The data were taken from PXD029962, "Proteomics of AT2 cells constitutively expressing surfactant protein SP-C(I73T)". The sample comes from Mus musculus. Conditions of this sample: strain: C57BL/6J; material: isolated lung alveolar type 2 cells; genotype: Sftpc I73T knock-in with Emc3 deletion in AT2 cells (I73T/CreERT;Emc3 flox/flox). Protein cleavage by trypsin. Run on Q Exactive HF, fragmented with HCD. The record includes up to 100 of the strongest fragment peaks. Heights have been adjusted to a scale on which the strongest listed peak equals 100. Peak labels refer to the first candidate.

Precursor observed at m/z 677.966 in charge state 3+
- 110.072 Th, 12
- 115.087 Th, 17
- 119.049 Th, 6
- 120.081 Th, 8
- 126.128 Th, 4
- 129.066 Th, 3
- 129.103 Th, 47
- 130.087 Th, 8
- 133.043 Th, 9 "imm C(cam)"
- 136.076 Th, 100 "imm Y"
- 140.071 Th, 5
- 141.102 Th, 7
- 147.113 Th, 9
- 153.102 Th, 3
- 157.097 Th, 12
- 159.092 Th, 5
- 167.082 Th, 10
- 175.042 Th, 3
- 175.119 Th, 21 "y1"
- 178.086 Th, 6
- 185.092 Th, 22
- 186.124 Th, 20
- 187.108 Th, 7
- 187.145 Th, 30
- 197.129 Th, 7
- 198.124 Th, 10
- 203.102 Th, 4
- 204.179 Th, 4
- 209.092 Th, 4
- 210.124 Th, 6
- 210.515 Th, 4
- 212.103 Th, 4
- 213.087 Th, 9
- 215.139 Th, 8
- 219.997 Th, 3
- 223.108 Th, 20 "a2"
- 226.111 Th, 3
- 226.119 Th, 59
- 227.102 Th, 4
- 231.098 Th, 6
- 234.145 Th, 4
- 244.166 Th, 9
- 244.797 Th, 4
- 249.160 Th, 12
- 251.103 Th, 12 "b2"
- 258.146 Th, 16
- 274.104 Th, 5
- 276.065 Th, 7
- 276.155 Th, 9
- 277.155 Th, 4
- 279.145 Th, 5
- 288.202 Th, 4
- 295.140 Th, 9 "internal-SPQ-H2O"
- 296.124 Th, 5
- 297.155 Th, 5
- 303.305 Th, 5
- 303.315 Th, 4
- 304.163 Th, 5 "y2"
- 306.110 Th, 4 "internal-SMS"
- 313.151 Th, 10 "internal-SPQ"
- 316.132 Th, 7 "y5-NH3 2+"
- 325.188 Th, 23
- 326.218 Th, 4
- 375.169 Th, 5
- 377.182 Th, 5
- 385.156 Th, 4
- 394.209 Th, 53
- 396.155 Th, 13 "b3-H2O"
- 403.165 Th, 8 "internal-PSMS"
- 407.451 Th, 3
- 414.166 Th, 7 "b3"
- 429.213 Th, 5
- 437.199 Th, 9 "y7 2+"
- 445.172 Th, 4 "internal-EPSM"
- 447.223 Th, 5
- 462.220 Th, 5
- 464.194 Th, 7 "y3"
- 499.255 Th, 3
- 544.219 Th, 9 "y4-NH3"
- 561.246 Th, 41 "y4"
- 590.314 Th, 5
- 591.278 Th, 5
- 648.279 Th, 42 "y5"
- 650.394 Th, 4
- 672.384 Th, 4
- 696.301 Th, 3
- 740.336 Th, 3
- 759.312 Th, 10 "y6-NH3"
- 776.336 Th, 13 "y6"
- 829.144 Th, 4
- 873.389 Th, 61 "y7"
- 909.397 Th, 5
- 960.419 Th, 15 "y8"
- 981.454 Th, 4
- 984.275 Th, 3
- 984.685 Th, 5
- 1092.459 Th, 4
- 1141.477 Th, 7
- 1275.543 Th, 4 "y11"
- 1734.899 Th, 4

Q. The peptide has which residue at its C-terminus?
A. That is arginine (R).

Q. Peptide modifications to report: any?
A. Yes, the following: carbamidomethylation on C15.

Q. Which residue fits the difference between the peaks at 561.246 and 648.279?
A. Observed difference: 87.033. Matching residue: serine (S). Residue mass: 87.032.

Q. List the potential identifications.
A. YSYLTEPSMSPQSPC(cam)ER - high

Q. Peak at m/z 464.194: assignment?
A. m/z 464.194 corresponds to y3, i.e. the last 3 residues (CER), charge 1+.

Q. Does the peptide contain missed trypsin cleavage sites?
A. None present.

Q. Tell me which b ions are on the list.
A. b2 and b3.